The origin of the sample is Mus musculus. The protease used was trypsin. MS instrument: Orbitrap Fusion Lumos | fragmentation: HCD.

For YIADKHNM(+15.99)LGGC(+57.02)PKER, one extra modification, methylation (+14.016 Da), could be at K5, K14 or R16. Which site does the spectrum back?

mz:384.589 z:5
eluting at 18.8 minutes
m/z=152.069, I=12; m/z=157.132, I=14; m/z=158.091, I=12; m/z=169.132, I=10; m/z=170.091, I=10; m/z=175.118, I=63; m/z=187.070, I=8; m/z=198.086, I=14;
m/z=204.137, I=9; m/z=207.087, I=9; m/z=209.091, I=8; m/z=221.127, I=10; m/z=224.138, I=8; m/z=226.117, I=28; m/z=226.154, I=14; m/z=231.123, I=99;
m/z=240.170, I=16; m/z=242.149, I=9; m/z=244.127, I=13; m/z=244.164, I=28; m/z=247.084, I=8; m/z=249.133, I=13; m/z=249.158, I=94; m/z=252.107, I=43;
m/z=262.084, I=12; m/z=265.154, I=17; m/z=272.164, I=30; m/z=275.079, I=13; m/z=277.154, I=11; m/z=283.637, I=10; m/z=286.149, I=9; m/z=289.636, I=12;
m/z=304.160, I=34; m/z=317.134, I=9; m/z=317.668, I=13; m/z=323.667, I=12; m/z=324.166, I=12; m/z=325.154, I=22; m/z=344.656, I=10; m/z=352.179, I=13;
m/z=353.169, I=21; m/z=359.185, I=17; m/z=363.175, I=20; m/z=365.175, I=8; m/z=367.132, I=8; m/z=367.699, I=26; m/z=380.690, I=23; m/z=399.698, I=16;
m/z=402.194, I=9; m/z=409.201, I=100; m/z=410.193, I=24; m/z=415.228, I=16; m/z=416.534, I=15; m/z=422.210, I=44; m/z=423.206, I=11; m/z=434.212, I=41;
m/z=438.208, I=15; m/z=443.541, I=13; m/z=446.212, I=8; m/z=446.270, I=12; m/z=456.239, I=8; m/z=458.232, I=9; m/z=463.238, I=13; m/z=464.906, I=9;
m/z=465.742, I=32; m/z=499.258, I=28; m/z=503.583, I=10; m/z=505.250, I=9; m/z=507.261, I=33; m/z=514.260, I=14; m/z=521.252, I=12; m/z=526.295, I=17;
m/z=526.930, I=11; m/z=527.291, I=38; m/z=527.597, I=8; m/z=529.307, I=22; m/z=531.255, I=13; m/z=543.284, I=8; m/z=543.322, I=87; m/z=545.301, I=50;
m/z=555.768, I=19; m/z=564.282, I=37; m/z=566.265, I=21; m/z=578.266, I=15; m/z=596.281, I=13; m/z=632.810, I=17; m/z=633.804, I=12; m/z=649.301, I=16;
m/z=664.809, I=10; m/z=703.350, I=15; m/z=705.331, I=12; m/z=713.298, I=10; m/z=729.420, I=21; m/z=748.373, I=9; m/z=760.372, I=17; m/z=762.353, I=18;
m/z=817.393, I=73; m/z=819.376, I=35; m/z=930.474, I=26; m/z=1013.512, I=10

The modification resides on K14; written in full, YIADKHNM(+15.99)LGGC(+57.02)PK(+14.02)ER. Judged by y1 at 175.118 and y2 at 304.160, the fit is to K14 and not to R16. The ion evidence from y7++ at 409.201, y4 at 543.322 and y7 at 817.393 matches a modified K14 and not a modification on K5.

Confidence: highly likely, 85%
Interpreted peaks: y1 = 175.118 | y2 = 304.160 | y3 = 446.270 | y4 = 543.322 | y4++ = 272.164 | y5 = 703.350 | y5++ = 352.179 | y6 = 760.372 | y6++ = 380.690 | y7 = 817.393 | y7++ = 409.201 | y8 = 930.474 | y8++ = 465.742 | y10++ = 596.281 | y11++ = 664.809 | y11+++ = 443.541 | b2 = 277.154 | y1-NH3 = 158.091 | y2-H2O = 286.149 | y4-NH3 = 526.295 | y9-CH4SO = 1013.512 | y10-CH4SO++ = 564.282 | y11-CH4SO++ = 632.810 | a2 = 249.158 | int. GGC(+57.02) = 275.079